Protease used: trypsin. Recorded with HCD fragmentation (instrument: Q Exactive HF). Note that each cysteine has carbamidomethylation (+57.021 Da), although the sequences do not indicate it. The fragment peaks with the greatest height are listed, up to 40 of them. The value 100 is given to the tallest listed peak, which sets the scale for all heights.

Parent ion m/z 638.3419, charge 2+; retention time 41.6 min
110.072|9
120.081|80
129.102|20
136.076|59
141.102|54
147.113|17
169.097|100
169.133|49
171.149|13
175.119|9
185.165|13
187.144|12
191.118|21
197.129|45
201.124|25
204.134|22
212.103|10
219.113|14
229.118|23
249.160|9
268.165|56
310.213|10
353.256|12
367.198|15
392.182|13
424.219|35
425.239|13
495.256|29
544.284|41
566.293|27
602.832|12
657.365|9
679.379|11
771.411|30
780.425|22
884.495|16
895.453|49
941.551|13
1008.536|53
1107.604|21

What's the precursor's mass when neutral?
1274.669 Da, the result of (m/z minus 1.00728) times 2.

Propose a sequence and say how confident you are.
DLYINLPSANR
Confidence: 0.90

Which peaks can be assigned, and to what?
immonium Y: 136.076
y1: 175.119
a2: 201.124
b2: 229.118
b3: 392.182
y5: 544.284
y6: 657.365
y7: 771.411
y8: 884.495